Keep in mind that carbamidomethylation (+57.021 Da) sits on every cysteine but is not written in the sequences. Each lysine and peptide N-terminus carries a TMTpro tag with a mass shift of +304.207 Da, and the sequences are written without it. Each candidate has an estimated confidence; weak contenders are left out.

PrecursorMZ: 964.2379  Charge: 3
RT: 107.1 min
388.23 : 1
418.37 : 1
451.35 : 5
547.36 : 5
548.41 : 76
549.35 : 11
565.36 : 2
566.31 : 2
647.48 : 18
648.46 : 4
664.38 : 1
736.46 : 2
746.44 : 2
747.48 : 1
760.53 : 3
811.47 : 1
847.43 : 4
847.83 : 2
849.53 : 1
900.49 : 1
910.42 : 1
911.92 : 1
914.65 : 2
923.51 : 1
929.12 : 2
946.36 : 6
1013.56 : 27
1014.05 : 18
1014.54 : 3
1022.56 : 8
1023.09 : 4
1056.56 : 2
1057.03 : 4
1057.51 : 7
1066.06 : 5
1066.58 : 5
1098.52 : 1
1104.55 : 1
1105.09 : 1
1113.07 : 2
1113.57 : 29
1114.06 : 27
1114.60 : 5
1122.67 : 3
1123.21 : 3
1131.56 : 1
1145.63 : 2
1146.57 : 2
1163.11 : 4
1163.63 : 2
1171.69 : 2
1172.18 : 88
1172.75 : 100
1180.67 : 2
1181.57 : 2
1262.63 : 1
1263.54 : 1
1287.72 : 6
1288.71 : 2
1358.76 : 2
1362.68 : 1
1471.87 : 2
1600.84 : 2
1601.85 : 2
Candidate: ILVGDTDLGVALETQTLSLVPK
P(correct): 99%
Modifications: only the fixed ones; Precursor error: -0.2 ppm; Share of listed intensity explained: 56%; Cleavages seen: 9 of 21; Organism: Streptomyces formicae; Neutral mass: 2889.692 Da
Ions assigned:
  418.37 b1+
  451.35 y1+
  548.41 y2+
  549.35 y2+ 13C
  647.48 y3+
  648.46 y3+ 13C
  760.53 y4+
  847.43 y5+
  1013.56 b17-H2O++
  1022.56 b17++
  1057.03 b18-H2O++
  1066.58 b18++
  1113.57 b19-H2O++ or b8-H2O+
  1163.11 b20-H2O++
  1172.18 b20++
  1287.72 b10+
  1288.71 b10+ 13C
  1358.76 b11+
  1471.87 b12+

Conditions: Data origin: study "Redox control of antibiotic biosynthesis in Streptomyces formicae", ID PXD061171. In terms of species, the sample is from Streptomyces formicae. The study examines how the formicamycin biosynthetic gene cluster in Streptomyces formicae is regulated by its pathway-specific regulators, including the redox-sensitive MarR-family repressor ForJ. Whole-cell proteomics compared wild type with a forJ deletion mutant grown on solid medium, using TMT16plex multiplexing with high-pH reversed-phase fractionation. Sample conditions: material: whole-cell biomass; medium: SFM agar; time: 5 days growth. The digest was prepared with trypsin. Instrument: Orbitrap Eclipse; fragmentation: CID. Fragment m/z values are accurate only to about 0.5.